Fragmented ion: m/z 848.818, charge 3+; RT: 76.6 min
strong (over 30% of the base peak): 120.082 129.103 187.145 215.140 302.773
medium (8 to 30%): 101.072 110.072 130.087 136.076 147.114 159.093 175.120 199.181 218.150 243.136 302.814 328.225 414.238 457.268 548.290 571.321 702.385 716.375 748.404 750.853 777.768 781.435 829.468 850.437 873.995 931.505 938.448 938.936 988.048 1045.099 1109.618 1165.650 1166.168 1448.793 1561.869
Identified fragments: 147.114 = y1 +K; 218.150 = y2 +A; 1448.793 = y12; 1561.869 = y13 +I; 781.435 = y13(2+); 873.995 = y15(2+) +GK; 931.505 = y16(2+) +D; 988.048 = y17(2+) +L; 1165.650 = y20(2+) +LEI; 215.140 = b2 +TL; 328.225 = b3 +L; 457.268 = b4 +E; 129.103 = y1-H2O; 130.087 = y1-NH3; 716.375 = y12-NH3(2+); 187.145 = a2; 243.136 = int. LE; 414.238 = int. LDGK; 120.082 = immonium F
Top hit: TLLEILDGKIFELTELRDNLAK
Est. probability: 0.90
Modified residues: none
Chemical formula: C115H194N28O36
Theoretical neutral mass: 2543.4211 Da
Explained intensity: 62%
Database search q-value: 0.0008
Order not shown by the fragments: T1-L2, G8-K9, F11-L20

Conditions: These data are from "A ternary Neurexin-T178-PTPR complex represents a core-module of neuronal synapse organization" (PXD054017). Organisms in this study: Mus musculus and Rattus norvegicus. Enzyme: trypsin. Fragmentation by HCD.